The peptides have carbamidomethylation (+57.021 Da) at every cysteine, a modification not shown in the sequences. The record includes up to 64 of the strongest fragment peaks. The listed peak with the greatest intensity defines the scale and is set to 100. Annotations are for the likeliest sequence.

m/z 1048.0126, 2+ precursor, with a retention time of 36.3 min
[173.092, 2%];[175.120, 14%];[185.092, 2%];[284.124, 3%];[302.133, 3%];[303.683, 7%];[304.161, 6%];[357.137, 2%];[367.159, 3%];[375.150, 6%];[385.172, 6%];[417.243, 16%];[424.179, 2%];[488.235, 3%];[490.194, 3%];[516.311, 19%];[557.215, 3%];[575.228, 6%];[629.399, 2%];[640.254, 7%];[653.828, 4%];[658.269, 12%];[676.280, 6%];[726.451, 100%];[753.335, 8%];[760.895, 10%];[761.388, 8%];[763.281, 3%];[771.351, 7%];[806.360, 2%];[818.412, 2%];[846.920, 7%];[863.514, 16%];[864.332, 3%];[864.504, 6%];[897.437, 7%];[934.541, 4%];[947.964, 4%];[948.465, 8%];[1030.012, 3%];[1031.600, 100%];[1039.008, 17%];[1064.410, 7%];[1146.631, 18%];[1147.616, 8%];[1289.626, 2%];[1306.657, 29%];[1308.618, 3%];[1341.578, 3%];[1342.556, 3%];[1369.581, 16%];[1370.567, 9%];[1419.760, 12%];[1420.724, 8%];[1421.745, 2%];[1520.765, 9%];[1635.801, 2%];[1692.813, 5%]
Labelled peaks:
175.120 → y1 +R
304.161 → y2 +E
417.243 → y3 +L
516.311 → y4 +V
629.399 → y5 +I
726.451 → y6 +P
863.514 → y7 +H
934.541 → y8 +A
1031.600 → y9 +P
1146.631 → y10 +D
1306.657 → y11 +C
653.828 → y11^2
1419.760 → y12 +L
1520.765 → y13 +T
760.895 → y13^2
1635.801 → y14 +D
818.412 → y14^2
1692.813 → y15 +G
846.920 → y15^2
897.437 → y16^2 +T
947.964 → y17^2 +T
302.133 → b3 +EAT
575.228 → b6 +TGD
676.280 → b7 +T
1064.410 → b10 +LCD
1369.581 → b13 +PAH
1289.626 → y11-17
284.124 → b3-18
385.172 → b4-18
557.215 → b6-18
658.269 → b7-18
771.351 → b8-18
173.092 → a2
1341.578 → a13
1039.008 → precursor-18^2
375.150 → TTGD internal
490.194 → DTLC internal
948.465 → y17^2 isotope
Candidates, best first: {"EATTGDTLCDPAHPIVLER": "99%"}
Modifications: only the fixed ones | Chemical formula: C88H143N25O32S | Calculated mass: 2094.0052 Da | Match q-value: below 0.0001 | Neutral mass: 2094.011 Da | Order not fixed by the main ion series: E1-A2

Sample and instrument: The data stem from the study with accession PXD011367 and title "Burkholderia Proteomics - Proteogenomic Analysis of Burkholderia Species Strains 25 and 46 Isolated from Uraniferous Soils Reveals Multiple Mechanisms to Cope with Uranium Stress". The sample is from Burkholderia sp. H5.7(2011). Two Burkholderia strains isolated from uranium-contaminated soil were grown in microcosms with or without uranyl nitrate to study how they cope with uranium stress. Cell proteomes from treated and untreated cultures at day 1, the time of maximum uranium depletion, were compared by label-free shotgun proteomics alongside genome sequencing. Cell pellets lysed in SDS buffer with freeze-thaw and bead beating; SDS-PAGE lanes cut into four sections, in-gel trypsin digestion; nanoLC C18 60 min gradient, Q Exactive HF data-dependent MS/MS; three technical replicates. The sample: strain: SRS-46; genome: SAMN08567954; material: cells; treatment: uranyl nitrate; dose: 1000 µM uranium; time: 1 day; medium: 4 M medium with 0.04% yeast extract. Protease used: trypsin.